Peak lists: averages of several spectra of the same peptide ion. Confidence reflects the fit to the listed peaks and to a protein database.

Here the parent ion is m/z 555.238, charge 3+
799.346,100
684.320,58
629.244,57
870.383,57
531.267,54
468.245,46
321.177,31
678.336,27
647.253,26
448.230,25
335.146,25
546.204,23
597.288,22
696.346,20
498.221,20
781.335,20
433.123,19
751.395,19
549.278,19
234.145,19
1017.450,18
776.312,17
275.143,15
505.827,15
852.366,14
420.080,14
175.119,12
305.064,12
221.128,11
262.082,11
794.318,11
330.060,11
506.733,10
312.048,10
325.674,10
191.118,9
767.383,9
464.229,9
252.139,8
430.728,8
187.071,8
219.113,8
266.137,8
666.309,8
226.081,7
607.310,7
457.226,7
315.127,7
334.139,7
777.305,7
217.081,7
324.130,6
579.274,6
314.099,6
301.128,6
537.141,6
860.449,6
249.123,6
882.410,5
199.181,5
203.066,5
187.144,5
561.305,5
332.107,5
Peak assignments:
m/z 187.071: int AD
m/z 191.118: int FA-CO
m/z 203.066: int DS
m/z 217.081: int SE
m/z 219.113: int FA
m/z 221.128: int TF-CO
m/z 234.145: y2
m/z 249.123: int TF
m/z 275.143: b5-H3PO4 2+
m/z 305.064: b2
m/z 314.099: int DSE-H2O
m/z 315.127: b5-H2O 2+
m/z 321.177: y3
m/z 324.130: b5 2+
m/z 332.107: int DSE
m/z 334.139: int FAD
m/z 335.146: b3-H3PO4
m/z 433.123: b3
m/z 448.230: b4-H3PO4
m/z 468.245: y4
m/z 546.204: b4
m/z 549.278: b5-H3PO4
m/z 579.274: y5-H2O
m/z 597.288: y5
m/z 629.244: b5-H2O
m/z 647.253: b5
m/z 666.309: y6-H2O
m/z 684.320: y6
m/z 696.346: b6-H3PO4
m/z 767.383: b7-H3PO4
m/z 776.312: b6-H2O
m/z 777.305: b6-H2O M+1
m/z 781.335: y7-H2O
m/z 794.318: b6
m/z 799.346: y7
m/z 852.366: y8-H2O
m/z 870.383: y8
m/z 882.410: b8-H3PO4
m/z 1017.450: y9
Possible identities:
- S[Phospho]HQLTFADSEFSSK (prob. 0.99)
Chemical formula: C69H103N18O28P
Backbone bonds with an ion: 11 of 13
Stretches of unproven order: S1-H2, S13-K14

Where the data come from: Origin (species): Escherichia coli. Note that fragmentation was by HCD.